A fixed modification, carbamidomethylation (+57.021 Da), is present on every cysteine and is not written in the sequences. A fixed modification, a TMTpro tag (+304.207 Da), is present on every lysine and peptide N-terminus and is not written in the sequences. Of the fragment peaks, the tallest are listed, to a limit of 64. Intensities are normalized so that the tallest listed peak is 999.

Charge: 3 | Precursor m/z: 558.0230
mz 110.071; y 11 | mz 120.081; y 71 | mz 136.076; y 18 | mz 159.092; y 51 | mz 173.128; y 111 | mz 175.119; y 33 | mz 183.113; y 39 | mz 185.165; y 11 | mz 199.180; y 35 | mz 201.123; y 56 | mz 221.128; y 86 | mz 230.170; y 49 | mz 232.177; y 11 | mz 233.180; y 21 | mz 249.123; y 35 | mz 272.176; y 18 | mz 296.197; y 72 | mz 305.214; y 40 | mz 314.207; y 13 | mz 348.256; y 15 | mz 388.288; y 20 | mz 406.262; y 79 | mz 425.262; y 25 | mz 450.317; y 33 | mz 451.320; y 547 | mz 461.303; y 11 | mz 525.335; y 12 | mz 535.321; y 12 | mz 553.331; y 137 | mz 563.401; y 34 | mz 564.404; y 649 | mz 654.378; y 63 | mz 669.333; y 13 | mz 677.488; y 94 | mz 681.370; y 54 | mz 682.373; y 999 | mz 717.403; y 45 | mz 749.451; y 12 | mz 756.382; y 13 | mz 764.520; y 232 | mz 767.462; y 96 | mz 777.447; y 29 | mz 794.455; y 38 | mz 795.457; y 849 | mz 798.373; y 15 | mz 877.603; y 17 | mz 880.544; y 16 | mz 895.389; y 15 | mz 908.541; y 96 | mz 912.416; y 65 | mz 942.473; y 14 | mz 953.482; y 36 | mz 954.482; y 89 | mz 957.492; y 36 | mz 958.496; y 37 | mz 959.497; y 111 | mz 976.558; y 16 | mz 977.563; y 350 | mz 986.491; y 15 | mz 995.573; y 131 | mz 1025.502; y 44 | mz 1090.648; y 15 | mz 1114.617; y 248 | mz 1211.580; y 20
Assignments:
451.320: y1 +K
564.404: y2 +I
677.488: y3 +I
764.520: y4 +S
877.603: y5 +I
406.262: b1 +T
553.331: b2 +F
682.373: b3 +E
795.457: b4 +L
908.541: b5 +I
995.573: b6 +S
535.321: b2-H2O
777.447: b4-H2O
977.563: b6-H2O
1090.648: b7-H2O
525.335: a2
654.378: a3
767.462: a4
880.544: a5
173.128: internal IS-CO
183.113: internal IS-H2O
201.123: internal IS
296.197: internal LIS-H2O
314.207: internal LIS
120.081: F immonium
305.214: tag ion
Peptide call: TFELISIIK [99%]
Modified residues: only the fixed ones; Chemical formula: C67[13C]14H136N12[15N]4O20; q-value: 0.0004; From protein: Receptor-type tyrosine-protein phosphatase zeta (Ptprz1, Q62656); Protein positions: 2202-2210

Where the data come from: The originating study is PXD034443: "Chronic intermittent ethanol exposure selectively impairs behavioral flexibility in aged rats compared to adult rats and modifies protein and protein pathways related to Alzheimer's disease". Species: Rattus norvegicus. Protease used: trypsin. The mass spectrometer was Q Exactive HF.